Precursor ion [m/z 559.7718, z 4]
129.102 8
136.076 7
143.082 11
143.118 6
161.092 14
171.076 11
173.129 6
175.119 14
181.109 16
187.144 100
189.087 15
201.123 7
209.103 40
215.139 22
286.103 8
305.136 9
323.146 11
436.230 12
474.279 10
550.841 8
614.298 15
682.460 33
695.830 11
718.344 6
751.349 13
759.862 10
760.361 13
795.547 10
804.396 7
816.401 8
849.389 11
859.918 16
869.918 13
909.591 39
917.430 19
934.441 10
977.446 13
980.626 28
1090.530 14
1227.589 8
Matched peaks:
  175.119 y1
  474.279 y4
  718.344 y6
  849.389 y7
  977.446 y8
  1090.530 y9
  1227.589 y10
  614.298 y10^2
  695.830 y11^2
  816.401 y13^2
  859.918 y14^2
  917.430 y15^2
  215.139 b2
  759.862 b13^2
  751.349 b13-NH3^2
  187.144 a2
  161.092 internal-ST-CO
  171.076 internal-ST-H2O
  173.129 internal-LS-CO
  189.087 internal-ST
  201.123 internal-LS
  136.076 immonium Y
  760.361 b13^2+i
Peptide: TLSTDSIQYHLQMEDKNGR [0.99]
Molecular formula: C93H150N28O34S
Calculated mass: 2235.0590 Da
Matched intensity: 58%
Backbone bonds with an ion: 12 of 18
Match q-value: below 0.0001
Protein: Fibronectin type-III domain-containing protein 3A (FNDC3A, Q9Y2H6)
Location: 978-996
Taxon: Homo sapiens

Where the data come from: The sample was prepared from Homo sapiens. The sample: strain: HEK-293T; material: nuclear extract; extract: mNeonGreen-Trap immunoprecipitation. Peptides were generated by digestion with trypsin. How were the spectra acquired? On Orbitrap Exploris 480, using HCD.